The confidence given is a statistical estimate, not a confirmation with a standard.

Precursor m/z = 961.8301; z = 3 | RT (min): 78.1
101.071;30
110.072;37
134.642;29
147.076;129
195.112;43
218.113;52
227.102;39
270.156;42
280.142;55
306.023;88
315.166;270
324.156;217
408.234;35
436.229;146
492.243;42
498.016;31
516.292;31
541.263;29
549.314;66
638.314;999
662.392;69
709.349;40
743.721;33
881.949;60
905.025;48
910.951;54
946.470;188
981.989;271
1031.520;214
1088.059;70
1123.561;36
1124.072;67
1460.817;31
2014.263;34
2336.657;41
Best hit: AAHGVLLQALDEMRADAEAVLAPPEPAQ [0.99]
Modified residues: none
Molecular formula: C125H203N35O41S
Monoisotopic mass: 2882.4596 Da
Precursor mass error: +3.1 ppm
Bond coverage: 14 of 27
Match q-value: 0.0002
Protein: Immunity-related GTPase family Q protein (IRGQ, Q8WZA9)
Taxon: Homo sapiens
Residues the ladder does not order: A1-H3, G4-V5, Q8-A17, P24-E25
Ion assignments:
ion	m/z
y1 +Q	147.076
y2 +A	218.113
y3 +P	315.166
y5 +PE	541.263
y6 +P	638.314
y7 +A	709.349
b3 +AAH	280.142
b5 +GV	436.229
b6 +L	549.314
b7 +L	662.392
b17++	881.949
b18++ +E	946.470
b19++ +A	981.989
b20++ +V	1031.520
b21++ +L	1088.059
a5	408.234
internal-PP	195.112
internal-PE	227.102
internal-PPE	324.156
internal-PPEPA	492.243
imm(Q)	101.071
imm(H)	110.072

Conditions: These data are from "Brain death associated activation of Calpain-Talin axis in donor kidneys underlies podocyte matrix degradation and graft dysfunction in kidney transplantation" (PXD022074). This one is from Homo sapiens. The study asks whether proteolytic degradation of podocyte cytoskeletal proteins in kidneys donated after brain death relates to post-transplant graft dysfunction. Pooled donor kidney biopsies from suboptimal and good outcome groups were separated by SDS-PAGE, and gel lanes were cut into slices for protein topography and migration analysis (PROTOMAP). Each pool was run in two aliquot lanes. Sample details: run type: fraction series; material: kidney cortex biopsy, pooled; fraction: gel slice 11. Enzyme used for proteolysis: trypsin. Measured on Q Exactive HF.